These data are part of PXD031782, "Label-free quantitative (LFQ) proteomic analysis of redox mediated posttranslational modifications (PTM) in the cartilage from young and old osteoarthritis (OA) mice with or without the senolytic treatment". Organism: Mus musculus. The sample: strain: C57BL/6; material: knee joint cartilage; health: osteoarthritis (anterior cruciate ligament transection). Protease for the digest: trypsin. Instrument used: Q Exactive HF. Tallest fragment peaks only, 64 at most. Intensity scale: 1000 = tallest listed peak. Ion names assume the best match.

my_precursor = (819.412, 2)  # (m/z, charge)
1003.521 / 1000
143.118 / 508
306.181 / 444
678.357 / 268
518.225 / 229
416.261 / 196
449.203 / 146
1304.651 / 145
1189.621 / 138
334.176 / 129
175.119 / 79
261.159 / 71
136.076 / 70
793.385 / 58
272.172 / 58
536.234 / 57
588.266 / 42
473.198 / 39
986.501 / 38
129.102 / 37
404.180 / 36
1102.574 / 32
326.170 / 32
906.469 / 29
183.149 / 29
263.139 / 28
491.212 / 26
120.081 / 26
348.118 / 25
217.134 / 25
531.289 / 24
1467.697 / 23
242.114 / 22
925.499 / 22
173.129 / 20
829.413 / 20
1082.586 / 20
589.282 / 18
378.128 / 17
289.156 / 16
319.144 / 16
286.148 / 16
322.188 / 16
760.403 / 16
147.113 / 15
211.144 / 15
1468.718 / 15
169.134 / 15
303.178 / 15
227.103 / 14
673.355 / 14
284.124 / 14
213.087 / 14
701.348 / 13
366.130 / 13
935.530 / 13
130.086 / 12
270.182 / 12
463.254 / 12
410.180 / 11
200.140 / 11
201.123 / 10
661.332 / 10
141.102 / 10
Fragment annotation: 120.081 -> immonium F, 136.076 -> immonium Y, 143.118 -> a1, 175.119 -> y1, 183.149 -> int. PI-CO, 211.144 -> int. PI, 286.148 -> y2-NH3, 303.178 -> y2, 306.181 -> a2, 326.170 -> int. PID, 334.176 -> b2, 348.118 -> int. YDS-H2O, 366.130 -> int. YDS, 378.128 -> int. DFD, 416.261 -> y3, 449.203 -> b3, 491.212 -> int. IDFD, 518.225 -> b4-H2O, 531.289 -> y4, 536.234 -> b4, 588.266 -> int. PIDFD, 661.332 -> y5-NH3, 678.357 -> y5, 701.348 -> int. PIDFDL, 793.385 -> y6, 906.469 -> y7, 986.501 -> y8-NH3, 1003.521 -> y8, 1189.621 -> y10, 1304.651 -> y11
Interpretation: [Carbamidomethyl]-LYDSVPIDFDLQR
Confidence: 0.75
Neutral mass: 1636.809 Da